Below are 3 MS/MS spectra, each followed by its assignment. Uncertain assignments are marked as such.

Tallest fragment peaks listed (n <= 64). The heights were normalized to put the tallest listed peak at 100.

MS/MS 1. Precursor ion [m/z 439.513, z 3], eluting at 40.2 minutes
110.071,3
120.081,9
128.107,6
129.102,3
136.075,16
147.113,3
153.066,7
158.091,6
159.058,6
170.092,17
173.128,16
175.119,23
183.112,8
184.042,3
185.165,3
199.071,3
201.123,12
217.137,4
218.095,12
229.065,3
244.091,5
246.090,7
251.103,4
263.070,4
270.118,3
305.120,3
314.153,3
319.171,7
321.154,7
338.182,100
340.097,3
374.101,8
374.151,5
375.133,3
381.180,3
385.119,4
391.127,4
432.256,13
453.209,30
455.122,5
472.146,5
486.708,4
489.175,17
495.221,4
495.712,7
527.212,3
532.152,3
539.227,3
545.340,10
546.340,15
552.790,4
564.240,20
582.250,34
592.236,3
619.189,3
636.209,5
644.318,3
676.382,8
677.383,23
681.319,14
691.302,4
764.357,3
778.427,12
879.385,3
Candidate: NMQDM[Oxidation]VEDYR
ID confidence: 99%
What each peak is: 136.08 imm Y | 158.09 y1-NH3 | 175.12 y1 | 218.10 a2 | 229.07 b2-NH3 | 244.09 int QD | 246.09 b2 | 263.07 int DM[Oxidation] | 321.15 y2-NH3 | 338.18 y2 | 374.15 b3 | 375.13 int MQD | 391.13 int QDM[Oxidation] | 453.21 y3 | 472.15 b4-NH3 | 489.18 b4 | 527.21 y8-H2O++ | 564.24 y4-H2O | 582.25 y4 | 619.19 b5-NH3 | 636.21 b5 | 681.32 y5 | 764.36 y6-CH4SO | 879.39 y7-CH4SO

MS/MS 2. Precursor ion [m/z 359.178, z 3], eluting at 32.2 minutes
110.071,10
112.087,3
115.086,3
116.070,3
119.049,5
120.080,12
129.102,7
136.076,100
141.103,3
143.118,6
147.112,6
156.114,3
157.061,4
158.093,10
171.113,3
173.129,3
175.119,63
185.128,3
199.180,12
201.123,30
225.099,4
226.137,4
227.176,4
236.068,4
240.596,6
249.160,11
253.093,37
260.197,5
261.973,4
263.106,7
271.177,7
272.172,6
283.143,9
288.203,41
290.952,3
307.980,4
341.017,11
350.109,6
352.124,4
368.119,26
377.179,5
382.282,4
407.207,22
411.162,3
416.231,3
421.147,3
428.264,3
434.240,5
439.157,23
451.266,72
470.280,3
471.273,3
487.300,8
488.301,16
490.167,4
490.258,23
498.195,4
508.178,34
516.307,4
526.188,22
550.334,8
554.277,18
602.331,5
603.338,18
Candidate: DHDASVYLR
ID confidence: 99%
What each peak is: 110.07 imm H | 112.09 imm R-NH3 | 136.08 imm Y | 158.09 y1-NH3 | 175.12 y1 | 225.10 a2 | 226.14 y3++ | 253.09 b2 | 271.18 y2-NH3 | 288.20 y2 | 350.11 b3-H2O | 368.12 b3 | 411.16 a4 | 421.15 b4-H2O | 434.24 y3-NH3 | 439.16 b4 | 451.27 y3 | 498.20 a5 | 508.18 b5-H2O | 526.19 b5 | 550.33 y4

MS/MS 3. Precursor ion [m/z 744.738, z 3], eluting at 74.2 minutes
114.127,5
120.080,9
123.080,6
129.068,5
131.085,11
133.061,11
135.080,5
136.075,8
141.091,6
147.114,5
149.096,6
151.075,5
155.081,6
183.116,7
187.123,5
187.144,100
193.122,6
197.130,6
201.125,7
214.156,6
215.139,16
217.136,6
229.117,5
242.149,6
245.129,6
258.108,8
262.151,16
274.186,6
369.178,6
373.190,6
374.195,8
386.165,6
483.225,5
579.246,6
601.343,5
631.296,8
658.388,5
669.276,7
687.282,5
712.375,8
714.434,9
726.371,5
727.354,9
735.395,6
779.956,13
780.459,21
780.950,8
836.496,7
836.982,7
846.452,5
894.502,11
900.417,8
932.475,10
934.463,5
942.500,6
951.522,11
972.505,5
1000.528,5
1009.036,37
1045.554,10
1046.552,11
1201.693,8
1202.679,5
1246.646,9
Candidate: no confident match

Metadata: Sample species: Homo sapiens. Kidney biopsies from children and adults with idiopathic nephrotic syndrome, classified as minimal change disease or focal segmental glomerulosclerosis across three age groups, were laser-microdissected into glomeruli and tubulointerstitium and analysed by label-free proteomics. The aim was to find proteomic patterns related to histological pattern and age. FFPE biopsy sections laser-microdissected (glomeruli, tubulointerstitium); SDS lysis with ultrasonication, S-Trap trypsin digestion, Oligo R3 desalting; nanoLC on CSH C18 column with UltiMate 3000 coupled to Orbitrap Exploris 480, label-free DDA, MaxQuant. Proteins were cut into peptides with trypsin. Setup: Orbitrap Exploris 480, HCD.